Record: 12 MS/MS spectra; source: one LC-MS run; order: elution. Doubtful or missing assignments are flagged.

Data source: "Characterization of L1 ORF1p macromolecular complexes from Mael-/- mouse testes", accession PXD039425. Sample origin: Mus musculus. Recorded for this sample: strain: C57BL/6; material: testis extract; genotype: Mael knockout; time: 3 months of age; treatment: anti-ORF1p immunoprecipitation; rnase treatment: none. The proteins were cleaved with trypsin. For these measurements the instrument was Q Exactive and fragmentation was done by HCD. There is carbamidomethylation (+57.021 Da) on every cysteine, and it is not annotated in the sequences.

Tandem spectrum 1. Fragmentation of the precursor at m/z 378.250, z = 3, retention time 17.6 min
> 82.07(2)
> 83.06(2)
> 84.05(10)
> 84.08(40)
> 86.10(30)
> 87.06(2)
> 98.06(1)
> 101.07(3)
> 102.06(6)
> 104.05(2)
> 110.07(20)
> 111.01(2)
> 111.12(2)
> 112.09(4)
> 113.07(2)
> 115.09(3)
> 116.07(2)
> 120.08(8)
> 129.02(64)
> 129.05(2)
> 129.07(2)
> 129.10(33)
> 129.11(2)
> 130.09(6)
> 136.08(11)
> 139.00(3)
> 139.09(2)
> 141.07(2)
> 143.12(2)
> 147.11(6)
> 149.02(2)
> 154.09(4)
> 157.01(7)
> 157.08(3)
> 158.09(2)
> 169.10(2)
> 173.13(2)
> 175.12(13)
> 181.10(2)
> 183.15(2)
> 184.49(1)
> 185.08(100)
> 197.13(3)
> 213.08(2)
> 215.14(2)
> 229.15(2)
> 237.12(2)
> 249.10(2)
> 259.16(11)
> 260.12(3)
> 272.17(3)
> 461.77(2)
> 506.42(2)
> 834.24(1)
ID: unknown

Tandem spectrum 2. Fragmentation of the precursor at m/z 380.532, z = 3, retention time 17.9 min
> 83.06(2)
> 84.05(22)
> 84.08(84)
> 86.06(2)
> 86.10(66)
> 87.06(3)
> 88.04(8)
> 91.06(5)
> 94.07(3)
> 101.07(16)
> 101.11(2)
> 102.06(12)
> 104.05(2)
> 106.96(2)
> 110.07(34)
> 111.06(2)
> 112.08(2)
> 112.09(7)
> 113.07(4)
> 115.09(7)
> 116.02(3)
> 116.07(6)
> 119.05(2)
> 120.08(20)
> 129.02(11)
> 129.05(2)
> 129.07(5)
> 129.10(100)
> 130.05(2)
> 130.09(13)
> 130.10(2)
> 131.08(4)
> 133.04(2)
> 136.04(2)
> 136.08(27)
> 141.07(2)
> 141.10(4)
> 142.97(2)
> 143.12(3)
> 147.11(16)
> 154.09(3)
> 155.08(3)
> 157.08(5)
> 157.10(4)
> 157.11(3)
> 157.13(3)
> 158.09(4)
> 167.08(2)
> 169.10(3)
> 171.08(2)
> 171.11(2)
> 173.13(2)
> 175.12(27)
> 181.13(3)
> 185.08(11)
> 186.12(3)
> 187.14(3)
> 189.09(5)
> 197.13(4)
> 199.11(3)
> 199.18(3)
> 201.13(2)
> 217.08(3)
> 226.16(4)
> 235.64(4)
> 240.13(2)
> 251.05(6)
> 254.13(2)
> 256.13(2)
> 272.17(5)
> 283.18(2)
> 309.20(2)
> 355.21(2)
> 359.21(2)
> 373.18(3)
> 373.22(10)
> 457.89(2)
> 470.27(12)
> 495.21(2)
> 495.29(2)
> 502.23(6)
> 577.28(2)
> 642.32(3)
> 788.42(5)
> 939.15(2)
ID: DTREPAPPTR
Match confidence: fairly confident
Other contenders: none close
Chemical formula: C47H78N16O17
Source protein: Family with sequence similarity 236, member D (Fam236d, A0A1B0GSB3)
Residues: 37-46
Peak annotations: {"immonium E-H2O": 84.05, "a1+": 88.04, "immonium E": 102.06, "immonium R-NH3": 112.09, "y1-H2O+": 157.11, "y1-NH3+": 158.09, "y1+": 175.12, "a2+": 189.09, "b2+": 217.08, "y4++": 235.64, "y3-H2O+": 355.21, "b3+": 373.18, "y3+": 373.22, "y4+": 470.27, "b4+": 502.23}

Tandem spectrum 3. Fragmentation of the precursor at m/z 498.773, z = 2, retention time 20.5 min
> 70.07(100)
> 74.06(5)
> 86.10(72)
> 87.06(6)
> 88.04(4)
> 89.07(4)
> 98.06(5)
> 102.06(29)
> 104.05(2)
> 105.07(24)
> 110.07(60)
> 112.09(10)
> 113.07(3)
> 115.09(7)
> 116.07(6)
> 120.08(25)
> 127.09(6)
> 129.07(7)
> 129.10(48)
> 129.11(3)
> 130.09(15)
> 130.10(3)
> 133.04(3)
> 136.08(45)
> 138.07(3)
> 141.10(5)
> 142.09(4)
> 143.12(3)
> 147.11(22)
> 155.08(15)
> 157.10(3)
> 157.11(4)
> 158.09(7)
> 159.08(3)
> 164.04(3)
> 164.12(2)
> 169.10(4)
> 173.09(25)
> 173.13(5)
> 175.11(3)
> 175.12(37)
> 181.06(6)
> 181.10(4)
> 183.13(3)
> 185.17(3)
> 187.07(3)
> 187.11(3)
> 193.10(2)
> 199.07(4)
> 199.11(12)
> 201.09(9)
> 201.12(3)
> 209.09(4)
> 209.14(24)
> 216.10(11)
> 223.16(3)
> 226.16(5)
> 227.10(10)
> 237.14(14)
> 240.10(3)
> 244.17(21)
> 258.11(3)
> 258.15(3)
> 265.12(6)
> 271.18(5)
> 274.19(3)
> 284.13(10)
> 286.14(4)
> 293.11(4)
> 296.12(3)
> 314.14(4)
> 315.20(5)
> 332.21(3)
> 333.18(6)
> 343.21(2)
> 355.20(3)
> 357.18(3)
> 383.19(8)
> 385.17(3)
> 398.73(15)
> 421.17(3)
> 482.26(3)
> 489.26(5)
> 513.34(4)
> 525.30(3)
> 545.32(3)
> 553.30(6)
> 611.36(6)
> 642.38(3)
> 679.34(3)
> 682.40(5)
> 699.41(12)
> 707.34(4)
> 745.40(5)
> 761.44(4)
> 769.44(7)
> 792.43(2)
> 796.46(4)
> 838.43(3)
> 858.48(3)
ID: AEPGEVVAPK
Match confidence: confident
Other contenders: none close
Chemical formula: C44H73N11O15
Source protein: Poly [ADP-ribose] polymerase (Parp1, Q921K2)
Residues: 488-497
Peak annotations: {"immonium P": 70.07, "immonium E": 102.06, "y1-H2O+": 129.10, "y1-NH3+": 130.09, "y1+": 147.11, "a2+": 173.09, "b2+": 201.09, "y2-H2O+": 226.16, "y2+": 244.17, "internal EPG": 284.13, "internal GEV": 286.14, "y3+": 315.20, "internal PGEV": 383.19, "y8++": 398.73, "internal PGEVV": 482.26, "y5+": 513.34, "internal PGEVVA": 553.30, "y6+": 642.38, "y7+": 699.41, "y8+": 796.46}

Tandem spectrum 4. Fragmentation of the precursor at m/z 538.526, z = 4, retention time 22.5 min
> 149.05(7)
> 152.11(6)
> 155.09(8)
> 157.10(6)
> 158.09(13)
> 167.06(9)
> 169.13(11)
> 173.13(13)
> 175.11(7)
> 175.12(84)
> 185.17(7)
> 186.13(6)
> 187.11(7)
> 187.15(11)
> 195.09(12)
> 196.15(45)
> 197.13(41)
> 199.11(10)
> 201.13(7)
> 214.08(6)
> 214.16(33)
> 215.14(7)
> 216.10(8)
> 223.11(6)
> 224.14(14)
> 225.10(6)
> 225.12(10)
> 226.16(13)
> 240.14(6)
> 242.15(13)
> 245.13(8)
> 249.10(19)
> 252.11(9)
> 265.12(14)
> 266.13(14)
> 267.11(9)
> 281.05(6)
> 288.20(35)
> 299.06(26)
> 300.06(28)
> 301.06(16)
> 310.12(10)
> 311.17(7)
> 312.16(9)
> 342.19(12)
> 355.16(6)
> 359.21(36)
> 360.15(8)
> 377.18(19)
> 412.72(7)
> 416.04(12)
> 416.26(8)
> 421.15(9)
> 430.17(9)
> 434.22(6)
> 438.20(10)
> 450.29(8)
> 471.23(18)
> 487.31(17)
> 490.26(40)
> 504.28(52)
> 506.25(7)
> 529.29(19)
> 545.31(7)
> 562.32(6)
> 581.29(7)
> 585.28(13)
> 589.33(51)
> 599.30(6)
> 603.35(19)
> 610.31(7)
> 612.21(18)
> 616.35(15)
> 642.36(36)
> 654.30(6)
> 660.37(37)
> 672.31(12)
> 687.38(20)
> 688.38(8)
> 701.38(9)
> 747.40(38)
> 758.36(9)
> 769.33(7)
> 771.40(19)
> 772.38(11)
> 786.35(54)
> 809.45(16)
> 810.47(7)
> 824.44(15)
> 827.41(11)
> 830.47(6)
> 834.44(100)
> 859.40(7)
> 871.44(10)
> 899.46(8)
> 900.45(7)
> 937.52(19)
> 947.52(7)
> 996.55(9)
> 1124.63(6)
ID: YEHNVTFHSVLHAEKPSR
Match confidence: confident
Other contenders: none close
Chemical formula: C96H143N29O28
Source protein: NEDD4-binding protein 2-like 1 (N4bp2l1, Q3V2Q8)
Residues: 174-191
Peak annotations: {"y1-NH3+": 158.09, "y1+": 175.12, "y2-NH3+": 245.13, "a2+": 265.12, "y3+": 359.21, "y7++": 412.72, "b3+": 430.17, "y10++": 562.32, "y5+": 616.35, "y6+": 687.38, "y7+": 824.44, "y8+": 937.52}

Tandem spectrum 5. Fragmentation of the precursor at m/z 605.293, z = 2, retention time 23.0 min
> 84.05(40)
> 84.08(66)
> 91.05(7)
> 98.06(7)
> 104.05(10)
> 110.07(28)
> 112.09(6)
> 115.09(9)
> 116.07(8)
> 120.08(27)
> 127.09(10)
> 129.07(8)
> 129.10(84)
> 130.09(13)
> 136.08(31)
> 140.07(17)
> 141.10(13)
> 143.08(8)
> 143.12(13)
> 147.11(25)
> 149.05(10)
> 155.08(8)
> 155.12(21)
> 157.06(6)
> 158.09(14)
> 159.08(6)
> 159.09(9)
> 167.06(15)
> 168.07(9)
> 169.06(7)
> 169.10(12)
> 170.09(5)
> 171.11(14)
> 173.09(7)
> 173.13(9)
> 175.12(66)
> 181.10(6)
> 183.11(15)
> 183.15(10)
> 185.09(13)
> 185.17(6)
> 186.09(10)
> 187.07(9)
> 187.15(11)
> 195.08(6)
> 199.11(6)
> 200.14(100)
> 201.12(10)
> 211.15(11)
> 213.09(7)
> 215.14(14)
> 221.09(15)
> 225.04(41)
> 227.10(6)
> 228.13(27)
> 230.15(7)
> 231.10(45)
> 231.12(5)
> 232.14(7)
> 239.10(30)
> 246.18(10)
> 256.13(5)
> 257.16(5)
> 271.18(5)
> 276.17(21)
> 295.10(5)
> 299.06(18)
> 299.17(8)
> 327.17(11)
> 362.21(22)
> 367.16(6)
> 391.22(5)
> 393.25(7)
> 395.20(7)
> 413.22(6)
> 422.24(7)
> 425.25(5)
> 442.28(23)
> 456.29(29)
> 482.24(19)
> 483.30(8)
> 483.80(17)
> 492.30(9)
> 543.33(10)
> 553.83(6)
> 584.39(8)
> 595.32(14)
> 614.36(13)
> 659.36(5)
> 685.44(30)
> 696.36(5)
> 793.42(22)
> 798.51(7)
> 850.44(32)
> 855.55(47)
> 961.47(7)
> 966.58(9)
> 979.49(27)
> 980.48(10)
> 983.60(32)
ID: TEEGPTLSYGR
Match confidence: confident
Other contenders: none close
Chemical formula: C51H80N14O20
Peak annotations: {"immonium E-H2O": 84.05, "immonium R-NH3": 112.09, "immonium Y": 136.08, "y1-NH3+": 158.09, "y1+": 175.12, "b2-H2O+": 213.09, "b2+": 231.10, "y2+": 232.14, "y3+": 395.20, "y4+": 482.24, "y5+": 595.32, "y6+": 696.36, "y7+": 793.42, "y8+": 850.44, "y9-H2O+": 961.47, "y9+": 979.49}

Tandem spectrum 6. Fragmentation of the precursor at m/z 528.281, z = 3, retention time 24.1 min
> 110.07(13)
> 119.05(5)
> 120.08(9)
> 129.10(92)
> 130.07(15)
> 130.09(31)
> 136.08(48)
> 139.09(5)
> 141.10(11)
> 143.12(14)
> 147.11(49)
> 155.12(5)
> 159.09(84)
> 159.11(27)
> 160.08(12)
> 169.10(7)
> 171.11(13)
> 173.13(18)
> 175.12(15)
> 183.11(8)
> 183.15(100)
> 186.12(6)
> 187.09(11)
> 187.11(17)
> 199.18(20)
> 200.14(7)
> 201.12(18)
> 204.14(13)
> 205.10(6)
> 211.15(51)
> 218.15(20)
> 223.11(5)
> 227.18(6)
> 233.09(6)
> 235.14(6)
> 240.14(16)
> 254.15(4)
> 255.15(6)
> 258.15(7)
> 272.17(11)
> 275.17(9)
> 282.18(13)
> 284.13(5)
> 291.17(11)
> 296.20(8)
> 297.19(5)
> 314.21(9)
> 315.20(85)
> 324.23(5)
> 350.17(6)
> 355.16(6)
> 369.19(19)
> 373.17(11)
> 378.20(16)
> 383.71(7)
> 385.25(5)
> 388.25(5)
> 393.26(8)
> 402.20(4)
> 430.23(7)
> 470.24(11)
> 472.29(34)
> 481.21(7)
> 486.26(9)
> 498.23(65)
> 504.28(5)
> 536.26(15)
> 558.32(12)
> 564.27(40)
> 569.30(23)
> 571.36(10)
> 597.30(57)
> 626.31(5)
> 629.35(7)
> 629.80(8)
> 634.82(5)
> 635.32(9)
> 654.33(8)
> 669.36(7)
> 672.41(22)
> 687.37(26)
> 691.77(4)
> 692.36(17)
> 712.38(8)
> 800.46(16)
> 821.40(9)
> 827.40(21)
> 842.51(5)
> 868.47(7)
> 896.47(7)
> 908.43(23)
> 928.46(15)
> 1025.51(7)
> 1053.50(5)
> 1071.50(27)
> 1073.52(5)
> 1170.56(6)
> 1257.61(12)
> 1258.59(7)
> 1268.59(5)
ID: unassigned

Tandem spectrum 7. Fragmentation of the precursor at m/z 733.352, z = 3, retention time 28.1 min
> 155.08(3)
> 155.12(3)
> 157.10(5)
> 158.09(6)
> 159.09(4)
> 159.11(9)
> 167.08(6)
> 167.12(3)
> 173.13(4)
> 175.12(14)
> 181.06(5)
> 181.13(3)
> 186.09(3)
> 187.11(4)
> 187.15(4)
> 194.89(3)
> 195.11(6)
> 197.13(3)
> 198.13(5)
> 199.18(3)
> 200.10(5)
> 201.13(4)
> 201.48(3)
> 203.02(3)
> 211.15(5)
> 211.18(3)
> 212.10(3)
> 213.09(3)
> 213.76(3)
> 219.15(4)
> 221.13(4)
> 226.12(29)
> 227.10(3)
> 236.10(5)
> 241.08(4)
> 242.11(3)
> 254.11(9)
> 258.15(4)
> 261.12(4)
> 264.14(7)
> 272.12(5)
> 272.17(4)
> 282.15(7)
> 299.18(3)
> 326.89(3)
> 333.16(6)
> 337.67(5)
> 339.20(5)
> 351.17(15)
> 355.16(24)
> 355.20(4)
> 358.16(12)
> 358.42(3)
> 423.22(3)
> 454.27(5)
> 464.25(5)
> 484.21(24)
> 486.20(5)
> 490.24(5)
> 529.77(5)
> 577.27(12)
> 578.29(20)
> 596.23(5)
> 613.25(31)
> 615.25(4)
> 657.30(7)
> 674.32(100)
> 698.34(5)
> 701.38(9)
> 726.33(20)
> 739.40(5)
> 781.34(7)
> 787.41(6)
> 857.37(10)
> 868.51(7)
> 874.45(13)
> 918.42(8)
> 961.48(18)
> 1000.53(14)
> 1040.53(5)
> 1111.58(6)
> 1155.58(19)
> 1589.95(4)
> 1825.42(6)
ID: SVPQEEEIMPPSSLPSNNSR
Match confidence: confident
Other contenders: none close
Chemical formula: C91H148N26O35S
Source protein: Fragile X messenger ribonucleoprotein 1 (Fmr1, P35922)
Residues: 325-344
Peak annotations: {"y1-NH3+": 158.09, "a2+": 159.11, "y1+": 175.12, "b2+": 187.11, "internal PSS-H2O": 254.11, "internal PPS-H2O": 264.14, "internal PSS": 272.12, "internal PPS": 282.15, "y6++": 337.67, "internal PQE": 355.16, "internal PQEE": 484.21, "y4+": 490.24, "y10++": 529.77, "y5+": 577.27, "y11++": 578.29, "internal PQEEE": 613.25, "y6-NH3+": 657.30, "y6+": 674.32, "internal PQEEEI": 726.33, "b7-H2O+": 781.34, "y7+": 787.41, "y8+": 874.45, "y9+": 961.48, "y10-H2O+": 1040.53, "y11+": 1155.58}

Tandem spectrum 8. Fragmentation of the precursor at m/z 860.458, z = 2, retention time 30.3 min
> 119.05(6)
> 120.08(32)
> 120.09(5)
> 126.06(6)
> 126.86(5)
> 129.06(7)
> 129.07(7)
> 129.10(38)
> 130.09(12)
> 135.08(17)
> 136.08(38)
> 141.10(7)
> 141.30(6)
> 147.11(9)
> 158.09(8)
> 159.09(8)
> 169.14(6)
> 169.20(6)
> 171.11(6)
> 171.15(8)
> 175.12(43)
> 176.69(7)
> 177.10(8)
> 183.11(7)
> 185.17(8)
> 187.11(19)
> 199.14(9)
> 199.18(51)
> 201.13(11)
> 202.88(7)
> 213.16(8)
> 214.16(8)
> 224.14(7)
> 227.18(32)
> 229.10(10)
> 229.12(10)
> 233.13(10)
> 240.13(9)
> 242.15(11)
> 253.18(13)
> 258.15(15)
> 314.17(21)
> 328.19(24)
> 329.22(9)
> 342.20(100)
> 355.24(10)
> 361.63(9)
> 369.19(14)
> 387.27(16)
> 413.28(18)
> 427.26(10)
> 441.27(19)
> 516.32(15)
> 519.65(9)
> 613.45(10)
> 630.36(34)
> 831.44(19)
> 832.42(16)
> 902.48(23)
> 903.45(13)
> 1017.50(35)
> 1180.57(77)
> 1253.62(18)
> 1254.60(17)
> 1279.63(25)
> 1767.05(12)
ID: not identified

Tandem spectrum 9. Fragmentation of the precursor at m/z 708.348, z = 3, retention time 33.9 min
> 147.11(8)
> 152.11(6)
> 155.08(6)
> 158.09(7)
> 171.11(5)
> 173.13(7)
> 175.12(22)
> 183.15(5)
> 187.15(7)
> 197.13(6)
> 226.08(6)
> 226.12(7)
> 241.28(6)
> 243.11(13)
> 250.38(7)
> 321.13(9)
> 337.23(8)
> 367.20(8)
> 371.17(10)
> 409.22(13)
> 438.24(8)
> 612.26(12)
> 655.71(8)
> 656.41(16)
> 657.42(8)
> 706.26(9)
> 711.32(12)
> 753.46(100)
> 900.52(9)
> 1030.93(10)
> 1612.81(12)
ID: NQQFGPYCGNGFPGPLTIR
Match confidence: fairly confident
Other contenders: none close
Chemical formula: C95H139N27O27S
Source protein: Complement C1s-1 subcomponent (C1s1, Q8CG14)
Residues: 244-262
Peak annotations: {"internal GP": 155.08, "y1-NH3+": 158.09, "y1+": 175.12, "b2-NH3+": 226.08, "b2+": 243.11, "b3+": 371.17, "y6+": 656.41, "y7+": 753.46, "y8+": 900.52}

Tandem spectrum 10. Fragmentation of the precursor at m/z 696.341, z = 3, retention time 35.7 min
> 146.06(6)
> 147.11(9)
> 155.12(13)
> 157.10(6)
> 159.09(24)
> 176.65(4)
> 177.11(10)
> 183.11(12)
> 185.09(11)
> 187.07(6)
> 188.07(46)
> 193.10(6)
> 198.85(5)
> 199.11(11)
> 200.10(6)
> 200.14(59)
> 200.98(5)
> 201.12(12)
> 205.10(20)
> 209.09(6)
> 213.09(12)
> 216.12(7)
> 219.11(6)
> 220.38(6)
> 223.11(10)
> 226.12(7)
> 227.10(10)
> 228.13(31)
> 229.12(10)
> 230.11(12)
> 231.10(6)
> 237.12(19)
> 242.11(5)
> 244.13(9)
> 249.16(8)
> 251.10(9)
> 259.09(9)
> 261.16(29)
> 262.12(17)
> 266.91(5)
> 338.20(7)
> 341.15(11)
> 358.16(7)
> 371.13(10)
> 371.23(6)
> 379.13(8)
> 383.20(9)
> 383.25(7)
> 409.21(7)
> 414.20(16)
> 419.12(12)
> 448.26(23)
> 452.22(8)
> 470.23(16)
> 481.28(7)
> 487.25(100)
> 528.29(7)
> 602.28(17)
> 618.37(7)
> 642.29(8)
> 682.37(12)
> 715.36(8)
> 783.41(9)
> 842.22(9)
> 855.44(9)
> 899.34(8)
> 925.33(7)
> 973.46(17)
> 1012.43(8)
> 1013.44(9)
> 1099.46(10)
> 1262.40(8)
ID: NIADLMTQAGVEELDPENK
Match confidence: fairly confident
Other contenders: none close
Chemical formula: C87H143N23O34S
Source protein: Heat shock factor-binding protein 1 (Hsbp1, Q9CQZ1)
Residues: 51-69
Peak annotations: {"y1+": 147.11, "a2+": 200.14, "b2+": 228.13, "y4++": 244.13, "y2+": 261.16, "internal PEN": 341.15, "internal VEE": 358.16, "b4+": 414.20, "y4-NH3+": 470.23, "y4+": 487.25, "y5+": 602.28, "y6+": 715.36, "y8+": 973.46}

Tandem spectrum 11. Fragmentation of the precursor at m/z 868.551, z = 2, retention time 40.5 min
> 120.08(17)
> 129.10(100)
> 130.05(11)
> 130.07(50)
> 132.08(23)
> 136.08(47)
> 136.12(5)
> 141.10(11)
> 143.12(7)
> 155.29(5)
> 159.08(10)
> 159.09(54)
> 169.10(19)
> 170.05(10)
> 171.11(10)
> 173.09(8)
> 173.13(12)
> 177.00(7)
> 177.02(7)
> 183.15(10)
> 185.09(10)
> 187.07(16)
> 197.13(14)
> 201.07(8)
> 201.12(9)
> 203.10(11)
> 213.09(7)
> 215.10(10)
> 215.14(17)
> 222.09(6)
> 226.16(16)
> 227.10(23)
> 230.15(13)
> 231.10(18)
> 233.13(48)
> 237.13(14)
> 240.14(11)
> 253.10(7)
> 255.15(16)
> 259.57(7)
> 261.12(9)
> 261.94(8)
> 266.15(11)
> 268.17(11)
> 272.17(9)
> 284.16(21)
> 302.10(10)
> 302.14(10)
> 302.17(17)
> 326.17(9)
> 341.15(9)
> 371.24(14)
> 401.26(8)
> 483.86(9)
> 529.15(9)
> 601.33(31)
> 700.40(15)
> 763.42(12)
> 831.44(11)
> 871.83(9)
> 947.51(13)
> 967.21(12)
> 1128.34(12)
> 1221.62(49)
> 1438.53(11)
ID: no reliable match

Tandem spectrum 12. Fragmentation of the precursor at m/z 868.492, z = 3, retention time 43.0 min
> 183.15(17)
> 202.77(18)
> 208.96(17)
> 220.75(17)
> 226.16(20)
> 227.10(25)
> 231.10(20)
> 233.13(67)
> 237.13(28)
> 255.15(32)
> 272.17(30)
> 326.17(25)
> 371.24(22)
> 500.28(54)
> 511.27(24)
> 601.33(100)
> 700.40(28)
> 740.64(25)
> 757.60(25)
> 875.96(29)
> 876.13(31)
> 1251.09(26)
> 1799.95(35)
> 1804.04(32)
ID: unidentified